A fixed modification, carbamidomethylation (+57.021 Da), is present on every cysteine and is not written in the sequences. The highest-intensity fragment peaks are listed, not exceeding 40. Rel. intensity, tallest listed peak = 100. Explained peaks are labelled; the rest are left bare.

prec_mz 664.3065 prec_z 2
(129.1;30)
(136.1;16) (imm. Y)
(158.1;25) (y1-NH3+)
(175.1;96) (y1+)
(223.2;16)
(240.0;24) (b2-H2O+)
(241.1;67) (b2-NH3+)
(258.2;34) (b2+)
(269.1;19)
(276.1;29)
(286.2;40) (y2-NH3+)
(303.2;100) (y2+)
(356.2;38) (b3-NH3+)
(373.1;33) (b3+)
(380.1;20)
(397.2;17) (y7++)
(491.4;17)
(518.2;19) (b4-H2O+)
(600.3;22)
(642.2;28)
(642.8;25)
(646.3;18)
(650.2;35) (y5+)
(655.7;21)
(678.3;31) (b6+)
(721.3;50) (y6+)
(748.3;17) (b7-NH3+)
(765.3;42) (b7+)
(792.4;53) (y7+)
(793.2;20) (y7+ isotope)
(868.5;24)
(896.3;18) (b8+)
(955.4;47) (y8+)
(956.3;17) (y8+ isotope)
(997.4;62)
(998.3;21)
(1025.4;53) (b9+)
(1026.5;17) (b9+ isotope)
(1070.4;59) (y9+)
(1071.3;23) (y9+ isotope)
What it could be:
* TRDYAASMEQR: 99%
Mass error: -0.2 ppm
Intensity explained: 74%
Bond coverage: 9 of 10
Protein: Cell division protein ZapA (zapA, P0ADS4)
Protein positions: 72-82
Order not shown by the fragments: T1-R2

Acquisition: Origin (species): Escherichia coli. The study compares the proteome of an ancestral methanol-dependent Escherichia coli strain (BW25113 ΔfrmA ΔtpiA expressing mdh, hps and phi) grown on methanol plus pyruvate with that of an evolved synthetic methylotroph grown on methanol alone. Five biological replicate cultures per strain were harvested at mid-exponential phase and analysed by label-free proteomics. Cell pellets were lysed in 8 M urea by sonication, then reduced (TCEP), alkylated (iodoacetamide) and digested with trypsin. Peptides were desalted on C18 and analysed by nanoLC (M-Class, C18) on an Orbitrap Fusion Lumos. Protease: trypsin. The mass spectrometer was Orbitrap Fusion Lumos. Fragment tolerance: 0.5 m/z.